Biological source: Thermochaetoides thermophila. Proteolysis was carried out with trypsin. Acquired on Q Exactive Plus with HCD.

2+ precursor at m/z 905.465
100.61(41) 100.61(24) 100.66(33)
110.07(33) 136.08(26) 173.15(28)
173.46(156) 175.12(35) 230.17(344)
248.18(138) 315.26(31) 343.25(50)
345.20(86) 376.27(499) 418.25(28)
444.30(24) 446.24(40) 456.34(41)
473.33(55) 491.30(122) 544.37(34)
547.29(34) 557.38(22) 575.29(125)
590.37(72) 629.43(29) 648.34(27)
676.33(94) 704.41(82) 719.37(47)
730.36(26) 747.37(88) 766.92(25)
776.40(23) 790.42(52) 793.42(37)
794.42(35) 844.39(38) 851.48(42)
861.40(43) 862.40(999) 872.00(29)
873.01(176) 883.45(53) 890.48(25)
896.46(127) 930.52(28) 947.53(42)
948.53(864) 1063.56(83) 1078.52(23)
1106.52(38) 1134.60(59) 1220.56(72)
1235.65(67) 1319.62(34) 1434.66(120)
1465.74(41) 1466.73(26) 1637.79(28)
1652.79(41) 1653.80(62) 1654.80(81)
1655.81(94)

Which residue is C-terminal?
The residue is lysine (K).

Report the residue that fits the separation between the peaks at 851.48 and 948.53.
A residue mass of 97.05, that of proline (P), matches the observed gap of 97.05.

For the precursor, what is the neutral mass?
Evaluating 2 × (m/z − 1.00728) gives 1808.915 Da.

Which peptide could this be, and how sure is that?
(tmt)-DTETADPFNVDK(tmt)
Chance of being right: 0.99

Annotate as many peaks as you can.
230.17,intact tag
345.20,b1
376.27,y1
418.25,a2
446.24,b2
491.30,y2
547.29,a3
575.29,b3
590.37,y3
648.34,a4
676.33,b4
704.41,y4
719.37,a5
747.37,b5
844.39,b6-H2O
851.48,y5
862.40,b6
896.46,precursor-H2O²⁺
930.52,y6-H2O
948.53,y6
1063.56,y7
1078.52,a8
1106.52,b8
1134.60,y8
1220.56,b9
1235.65,y9
1319.62,b10
1434.66,b11
1465.74,y11

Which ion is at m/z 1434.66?
At m/z 1434.66: b11, corresponding to the first 11 residues (DTETADPFNVD), charge 1+.

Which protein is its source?
Pre-mRNA-processing protein 45 (CTHT_0061180, G0SF87, Chaetomium thermophilum), residues 527 to 538.

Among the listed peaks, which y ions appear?
y1, y2, y3, y4, y5, y6, y7, y8, y9 and y11.

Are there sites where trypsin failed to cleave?
Count: 0.